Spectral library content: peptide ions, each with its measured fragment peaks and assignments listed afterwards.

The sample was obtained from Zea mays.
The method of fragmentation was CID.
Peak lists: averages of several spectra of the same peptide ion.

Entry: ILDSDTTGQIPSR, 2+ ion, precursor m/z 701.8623
199.181 <23> a2 | 227.171 <13> b2 | 342.195 <39> b3 | 359.197 <79> y3 |
429.228 <8> b4 | 472.281 <28> y4 | 484.157 <9> | 544.255 <19> b5 |
600.339 <16> y5 | 616.261 <13> | 621.286 <21> | 633.259 <6> |
633.312 <29> | 645.307 <38> b6 | 657.357 <76> y6 | 692.847 <27> precursor-H2O^2 |
703.840 <11> | 735.306 <13> | 746.348 <18> b7 | 746.394 <18> |
758.402 <74> y7 | 832.414 <10> | 847.375 <14> | 859.453 <60> y8 |
875.440 <19> | 898.393 <30> | 931.428 <24> b9 | 974.478 <43> y9 |
1044.514 <31> b10 | 1058.422 <29> | 1061.510 <45> y10 | 1091.505 <11> |
1143.531 <5> | 1157.494 <23> | 1158.514 <14> y11-H2O | 1159.516 <23> y11-NH3 |
1176.537 <100> y11 | 1206.536 <21> | 1289.626 <17> y12
Probability correct: 99%

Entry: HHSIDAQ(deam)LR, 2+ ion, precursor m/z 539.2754
225.094 <3> internal HS | 257.835 <3> | 258.091 <3> | 262.014 <3> |
271.174 <3> y2-NH3 | 275.124 <3> b2 | 288.196 <14> y2 | 302.156 <3> y5^2 |
308.164 <5> | 324.161 <4> | 344.143 <7> b3-H2O | 363.178 <5> |
375.124 <3> | 387.167 <6> b7-NH3^2 | 446.723 <5> | 453.195 <3> internal HSID |
457.227 <6> b4-H2O | 461.729 <5> y8-H2O^2 | 462.237 <3> y8-NH3^2 | 470.735 <25> y8^2 |
472.400 <3> | 488.277 <23> y4 | 490.274 <4> | 501.223 <3> |
503.263 <4> | 505.272 <3> | 506.276 <4> | 521.750 <18> |
522.744 <5> | 530.255 <17> precursor-H2O^2 | 530.750 <4> precursor-NH3^2 | 572.298 <8> |
586.260 <3> y5-NH3 | 590.265 <6> b5 | 603.293 <10> y5 | 608.263 <4> |
614.341 <5> | 617.238 <3> | 626.305 <4> | 633.298 <3> |
645.405 <4> | 653.280 <8> | 658.282 <4> | 662.271 <3> |
663.303 <3> | 700.357 <6> | 710.424 <4> | 716.382 <25> y6 |
748.354 <3> | 761.325 <7> | 763.336 <4> | 779.104 <3> |
785.396 <9> y7-H2O | 790.346 <14> b7 | 803.411 <100> y7 | 810.468 <4> |
813.397 <3> | 815.420 <4> | 817.385 <5> | 825.326 <3> |
862.367 <3> | 892.429 <4> | 921.477 <3> | 940.468 <60> y8
Probability correct: 99%

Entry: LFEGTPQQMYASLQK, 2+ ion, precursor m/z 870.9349
258.139 <11> y2-NH3 | 332.140 <12> | 390.196 <12> b3 | 401.197 <11> |
446.221 <12> | 475.275 <25> y4 | 476.234 <10> y8-NH3^2 | 495.206 <13> |
520.267 <18> a5 | 521.268 <21> | 530.253 <37> b5-H2O | 546.317 <22> y5 |
548.262 <43> b5 | 549.272 <18> b5 isotope | 557.209 <42> | 581.372 <10> |
597.295 <47> y10^2 | 597.789 <17> y10^2 isotope | 610.240 <17> | 628.251 <30> |
645.308 <14> b6 | 646.320 <13> | 648.274 <11> internal PQQMY | 648.311 <17> |
667.824 <11> y12-NH3^2 | 709.373 <35> y6 | 711.330 <11> | 711.393 <11> |
727.309 <44> | 731.851 <11> y13-H2O^2 | 740.855 <10> y13^2 | 741.351 <26> |
755.896 <28> | 791.376 <20> | 806.640 <14> | 809.393 <14> |
814.384 <24> y14^2 | 827.400 <15> | 840.410 <43> y7 | 848.369 <12> |
853.898 <14> | 861.922 <36> precursor-H2O^2 | 863.912 <13> | 872.888 <21> |
873.092 <10> | 901.492 <53> | 902.430 <11> | 951.432 <10> y8-NH3 |
1012.566 <64> | 1015.453 <17> b9-NH3 | 1038.483 <10> | 1111.635 <19> |
1140.629 <12> | 1183.667 <13> | 1193.585 <100> y10 | 1195.562 <16> b10 |
1195.568 <17> | 1197.514 <12> | 1197.580 <11> | 1212.708 <10> |
1239.562 <12> | 1258.563 <12> | 1300.603 <10> | 1351.669 <13> y12
Probability correct: 99%

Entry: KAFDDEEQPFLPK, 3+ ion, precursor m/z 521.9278
246.125 <10> | 251.098 <8> | 323.159 <9> | 338.139 <8> |
351.122 <6> | 358.250 <9> | 364.172 <9> | 400.195 <8> |
418.167 <9> b7^2 | 423.163 <7> | 439.189 <7> | 444.152 <7> |
462.223 <10> b4 | 464.227 <6> | 468.203 <6> | 472.209 <7> |
480.860 <14> | 484.207 <8> | 508.856 <11> | 530.735 <7> b9^2 |
531.283 <8> | 559.243 <8> b5-H2O | 560.270 <9> | 568.688 <6> |
577.254 <46> b5 | 578.774 <6> | 601.261 <6> | 601.365 <100> y5 |
612.247 <7> | 615.256 <7> | 621.056 <6> | 636.203 <18> |
652.809 <8> | 667.853 <6> | 673.377 <6> | 677.826 <8> |
678.310 <10> a6 | 687.315 <13> | 688.280 <10> b6-H2O | 690.283 <8> |
698.311 <6> | 706.289 <45> b6 | 706.837 <6> | 707.303 <57> |
708.295 <12> | 711.370 <8> | 712.401 <13> y6-NH3 | 713.396 <6> y6-NH3 isotope |
714.411 <9> | 726.357 <6> | 729.242 <7> | 729.423 <9> y6 |
733.714 <7> | 739.353 <6> | 767.395 <8> | 770.418 <6> |
788.384 <6> | 813.377 <6> | 817.328 <10> b7-H2O | 835.336 <50> b7 |
837.339 <6> | 852.367 <7> | 918.372 <8> | 963.392 <22> b8
Probability correct: 99%